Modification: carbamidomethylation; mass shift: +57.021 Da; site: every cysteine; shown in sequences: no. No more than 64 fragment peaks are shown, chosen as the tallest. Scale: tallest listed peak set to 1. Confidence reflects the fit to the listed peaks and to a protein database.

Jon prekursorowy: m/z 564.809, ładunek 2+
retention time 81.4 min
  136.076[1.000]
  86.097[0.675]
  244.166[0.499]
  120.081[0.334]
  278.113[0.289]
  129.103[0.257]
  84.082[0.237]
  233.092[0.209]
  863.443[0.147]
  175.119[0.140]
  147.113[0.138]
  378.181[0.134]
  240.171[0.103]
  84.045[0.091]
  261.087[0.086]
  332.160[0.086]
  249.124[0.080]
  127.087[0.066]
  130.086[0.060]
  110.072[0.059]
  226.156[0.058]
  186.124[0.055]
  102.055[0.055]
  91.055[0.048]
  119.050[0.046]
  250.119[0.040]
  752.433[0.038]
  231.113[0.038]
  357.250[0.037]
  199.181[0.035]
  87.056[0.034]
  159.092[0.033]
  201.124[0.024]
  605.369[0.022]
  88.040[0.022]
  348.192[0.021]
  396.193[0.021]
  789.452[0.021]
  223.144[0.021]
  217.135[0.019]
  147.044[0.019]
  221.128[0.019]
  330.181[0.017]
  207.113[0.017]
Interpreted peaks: 147.113: y(1) +K | 244.166: y(2) +P | 357.250: y(3) +L | 605.369: y(5) +TF | 752.433: y(6) +F | 278.113: b(2) +YN | 129.103: y(1)-H2O | 130.086: y(1)-NH3 | 226.156: y(2)-H2O | 261.087: b(2)-NH3 | 250.119: a(2) | 221.128: internal FT-CO | 231.113: internal FT-H2O | 249.124: internal FT | 330.181: internal VFT-H2O | 348.192: internal VFT | 378.181: internal FTF-H2O | 396.193: internal FTF | 84.082: Imm-K-NH3 | 86.097: Imm-L/I | 87.056: Imm-N | 120.081: Imm-F | 136.076: Imm-Y
Top hit: YNVFTFLPK
Assignment confidence: 99%
Alternatives: nothing close
Formula: C57H81N11O13
Monoisotopic mass: 1127.6015 Da
Share of listed intensity explained: 76%
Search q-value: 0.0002
Protein match: Phospholipid-transporting ATPase 3 (ALA3, Q9XIE6)
Species: Arabidopsis thaliana
Measured neutral mass: 1127.603 Da
Order not shown by the fragments: Y1-N2, T5-F6

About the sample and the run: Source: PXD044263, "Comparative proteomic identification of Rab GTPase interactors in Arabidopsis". Species: Arabidopsis thaliana. Sample details: strain: Col-0; material: roots; treatment: naphthyl acetic acid; dose: 5 µM; time: 3 days after treatment (17 days growth); medium: 0.3x Murashige and Skoog, 1% sucrose, liquid; extract: anti-GFP co-immunoprecipitation of crosslinked microsomes. Cleavage enzyme: trypsin. These spectra were measured on Q Exactive.